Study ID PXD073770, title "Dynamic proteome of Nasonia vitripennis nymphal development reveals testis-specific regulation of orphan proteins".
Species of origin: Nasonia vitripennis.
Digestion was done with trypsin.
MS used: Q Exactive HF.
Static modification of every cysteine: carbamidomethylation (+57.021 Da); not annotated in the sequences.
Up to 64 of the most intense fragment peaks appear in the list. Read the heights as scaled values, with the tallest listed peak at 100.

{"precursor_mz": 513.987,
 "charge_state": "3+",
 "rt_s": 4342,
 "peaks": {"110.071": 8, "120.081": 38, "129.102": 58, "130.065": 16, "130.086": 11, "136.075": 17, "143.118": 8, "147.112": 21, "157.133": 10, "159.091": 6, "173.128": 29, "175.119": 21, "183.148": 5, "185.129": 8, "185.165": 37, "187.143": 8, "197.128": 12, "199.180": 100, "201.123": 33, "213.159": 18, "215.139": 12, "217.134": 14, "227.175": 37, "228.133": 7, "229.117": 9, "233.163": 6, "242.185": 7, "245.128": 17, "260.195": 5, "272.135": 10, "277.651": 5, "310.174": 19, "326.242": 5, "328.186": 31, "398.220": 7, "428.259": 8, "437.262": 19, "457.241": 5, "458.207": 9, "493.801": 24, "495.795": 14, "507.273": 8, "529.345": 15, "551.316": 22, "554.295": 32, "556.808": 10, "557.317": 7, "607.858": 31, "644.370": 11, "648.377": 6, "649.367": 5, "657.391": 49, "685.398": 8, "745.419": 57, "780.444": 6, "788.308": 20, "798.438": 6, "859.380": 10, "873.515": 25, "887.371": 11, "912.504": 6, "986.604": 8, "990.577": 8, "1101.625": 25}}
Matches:
- LIVIDLKTDQIIR	99%
Monoisotopic mass: 1538.9396 Da
Share of listed intensity explained: 53%
Cleavages seen: 9 of 12
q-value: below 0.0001
Protein match: Bee-milk protein (100116091, A0A7M6UFA6)
Residues: 148-160
Species: Nasonia vitripennis
Precursor neutral mass: 1538.939 Da
Stretches of unproven order: Q10-I12
Assigned peaks:
175.119,y1+
529.345,y4+
644.370,y5+
745.419,y6+
873.515,y7+
437.262,y7++
986.604,y8+
493.801,y8++
1101.625,y9+
551.316,y9++
607.858,y10++
657.391,y11++
227.175,b2+
326.242,b3+
428.259,y7-H2O++
199.180,a2+
185.165,internal IV-CO
201.123,internal ID-CO
213.159,internal IV
229.117,internal ID
242.185,internal LK
328.186,internal VID